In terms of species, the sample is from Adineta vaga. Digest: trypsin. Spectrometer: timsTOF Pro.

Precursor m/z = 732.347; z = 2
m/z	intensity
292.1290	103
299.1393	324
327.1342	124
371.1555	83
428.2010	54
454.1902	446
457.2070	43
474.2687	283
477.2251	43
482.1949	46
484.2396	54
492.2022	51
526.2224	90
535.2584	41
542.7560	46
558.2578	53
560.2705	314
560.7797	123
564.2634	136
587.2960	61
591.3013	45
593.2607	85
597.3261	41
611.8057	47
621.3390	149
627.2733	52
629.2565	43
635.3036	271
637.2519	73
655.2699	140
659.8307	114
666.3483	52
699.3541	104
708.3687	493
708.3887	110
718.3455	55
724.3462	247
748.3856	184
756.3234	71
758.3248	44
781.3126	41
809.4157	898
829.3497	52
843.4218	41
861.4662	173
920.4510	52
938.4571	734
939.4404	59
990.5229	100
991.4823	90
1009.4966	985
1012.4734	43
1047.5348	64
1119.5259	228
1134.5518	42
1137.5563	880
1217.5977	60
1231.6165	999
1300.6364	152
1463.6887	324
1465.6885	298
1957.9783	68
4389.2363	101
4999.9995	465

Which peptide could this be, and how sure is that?
- YYQAETSFGIER, probability 0.99

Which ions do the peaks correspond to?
{"474.2687": "y4", "621.3390": "y5", "708.3687": "y6", "809.4157": "y7", "938.4571": "y8", "1009.4966": "y9", "1137.5563": "y10", "1300.6364": "y11", "327.1342": "b2", "526.2224": "b4", "655.2699": "b5", "756.3234": "b6", "920.4510": "y8-18", "991.4823": "y9-18", "560.2705": "y10-18^2", "299.1393": "a2", "1463.6887": "p", "292.1290": "internal-YQ"}

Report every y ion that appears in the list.
y4, y5, y6, y7, y8, y9, y10 and y11.